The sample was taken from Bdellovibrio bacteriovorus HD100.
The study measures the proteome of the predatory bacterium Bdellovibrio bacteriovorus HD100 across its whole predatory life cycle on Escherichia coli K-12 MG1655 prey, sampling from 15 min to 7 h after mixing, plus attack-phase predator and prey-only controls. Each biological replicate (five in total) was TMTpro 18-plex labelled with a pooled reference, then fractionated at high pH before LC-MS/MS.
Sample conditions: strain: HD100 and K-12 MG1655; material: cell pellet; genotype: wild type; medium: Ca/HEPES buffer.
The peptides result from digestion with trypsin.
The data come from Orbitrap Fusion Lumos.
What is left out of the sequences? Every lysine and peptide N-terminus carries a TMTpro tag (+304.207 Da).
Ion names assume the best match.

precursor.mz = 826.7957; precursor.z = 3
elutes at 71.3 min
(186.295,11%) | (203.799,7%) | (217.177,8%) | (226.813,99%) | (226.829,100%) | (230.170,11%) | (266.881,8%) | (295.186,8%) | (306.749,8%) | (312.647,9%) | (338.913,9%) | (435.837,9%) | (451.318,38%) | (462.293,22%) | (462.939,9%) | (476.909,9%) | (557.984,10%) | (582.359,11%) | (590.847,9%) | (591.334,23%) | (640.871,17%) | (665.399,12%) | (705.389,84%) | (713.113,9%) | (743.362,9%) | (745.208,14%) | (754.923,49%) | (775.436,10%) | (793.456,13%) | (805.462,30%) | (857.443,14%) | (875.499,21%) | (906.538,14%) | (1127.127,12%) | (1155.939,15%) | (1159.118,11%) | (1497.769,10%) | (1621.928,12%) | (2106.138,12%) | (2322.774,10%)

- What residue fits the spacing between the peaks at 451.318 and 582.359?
  A gap of 131.041 fits methionine (M), residue mass 131.040.

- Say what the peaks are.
  - b7²⁺, 705.389
- b8²⁺, 754.923
- y1, 451.318
- prec-CH4SO³⁺, 805.462
- b5²⁺, 591.334
- b3²⁺, 462.293
- b10²⁺, 875.499
- b6²⁺, 640.871
- y5-CH4SO, 906.538
- y4-CH4SO, 793.456
- b9, 1621.928
- y3-CH4SO, 665.399
- y2, 582.359

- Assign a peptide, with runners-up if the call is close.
  KADEEVEVLQM[+15.9949]MK (high)

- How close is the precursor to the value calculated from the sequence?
  We calculate m/z 826.7970, so the error is -1.6 ppm.

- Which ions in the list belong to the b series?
  b3, b5, b6, b7, b8, b9 and b10.

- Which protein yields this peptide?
  Isoleucine--tRNA ligase (ileS, Q6MKX0), residues 277 to 289.

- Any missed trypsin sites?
  The peptide has 1, after K1.